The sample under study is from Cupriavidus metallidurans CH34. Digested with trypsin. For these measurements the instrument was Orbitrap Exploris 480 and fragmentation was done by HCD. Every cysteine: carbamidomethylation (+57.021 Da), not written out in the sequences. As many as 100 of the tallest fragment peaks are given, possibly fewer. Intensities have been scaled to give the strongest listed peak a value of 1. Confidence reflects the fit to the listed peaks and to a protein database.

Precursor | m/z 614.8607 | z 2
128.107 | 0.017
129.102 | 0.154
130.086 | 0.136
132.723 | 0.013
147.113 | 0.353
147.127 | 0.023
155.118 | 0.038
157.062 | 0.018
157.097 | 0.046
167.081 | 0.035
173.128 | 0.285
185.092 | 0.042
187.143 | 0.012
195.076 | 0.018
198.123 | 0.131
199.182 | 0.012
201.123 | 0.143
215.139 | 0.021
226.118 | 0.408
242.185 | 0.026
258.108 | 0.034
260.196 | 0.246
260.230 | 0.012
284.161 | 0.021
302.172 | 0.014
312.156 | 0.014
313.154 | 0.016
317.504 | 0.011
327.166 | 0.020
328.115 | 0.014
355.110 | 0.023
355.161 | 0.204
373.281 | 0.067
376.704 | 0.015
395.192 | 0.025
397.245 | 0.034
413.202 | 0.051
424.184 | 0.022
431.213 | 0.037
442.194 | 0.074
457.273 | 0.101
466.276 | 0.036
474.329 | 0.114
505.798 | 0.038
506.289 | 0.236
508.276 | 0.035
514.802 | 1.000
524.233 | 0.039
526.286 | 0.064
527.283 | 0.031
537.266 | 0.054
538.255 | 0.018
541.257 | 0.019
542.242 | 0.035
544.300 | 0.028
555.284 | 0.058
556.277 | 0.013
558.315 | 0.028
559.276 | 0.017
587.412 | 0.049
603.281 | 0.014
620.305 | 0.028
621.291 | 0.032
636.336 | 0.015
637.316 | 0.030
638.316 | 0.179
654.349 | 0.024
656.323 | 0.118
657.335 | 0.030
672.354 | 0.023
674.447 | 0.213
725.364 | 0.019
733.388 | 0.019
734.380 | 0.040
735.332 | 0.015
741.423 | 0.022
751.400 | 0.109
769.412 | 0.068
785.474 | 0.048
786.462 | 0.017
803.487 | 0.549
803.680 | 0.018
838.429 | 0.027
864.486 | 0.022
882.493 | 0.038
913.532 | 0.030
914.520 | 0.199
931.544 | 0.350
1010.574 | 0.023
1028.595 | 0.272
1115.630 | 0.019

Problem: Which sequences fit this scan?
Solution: {"LSPQESLTILK": "99%"}

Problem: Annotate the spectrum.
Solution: 514.802 [y9++], 803.487 [y7], 226.118 [PQ internal], 147.113 [y1], 931.544 [y8], 173.128 [a2], 1028.595 [y9], 260.196 [y2], 506.289 [y9-NH3++], 674.447 [y6], 355.161 [PQE internal], 914.520 [y8-NH3], 129.102 [y1-H2O], 201.123 [b2], 130.086 [y1-NH3], 198.123 [PQ-CO internal], 656.323 [PQESLT internal], 474.329 [y4], 457.273 [y8-H2O++], 442.194 [SPQE internal], 373.281 [y3], 537.266 [b5-H2O], 587.412 [y5], 785.474 [y7-H2O], 157.097 [SP-CO internal], 185.092 [SP internal], 505.798 [y9-H2O++], 431.213 [ESLT internal], 466.276 [y8++], 167.081 [SP-H2O internal], 258.108 [QE internal], 913.532 [y8-H2O], 558.315 [y10++], 838.429 [b8-H2O], 242.185 [y2-H2O], 284.161 [SLT-H2O internal], 215.139 [LT internal], 1115.630 [y10], 538.255 [b5-NH3], 786.462 [y7-NH3], 302.172 [SLT internal], 187.143 [LT-CO internal]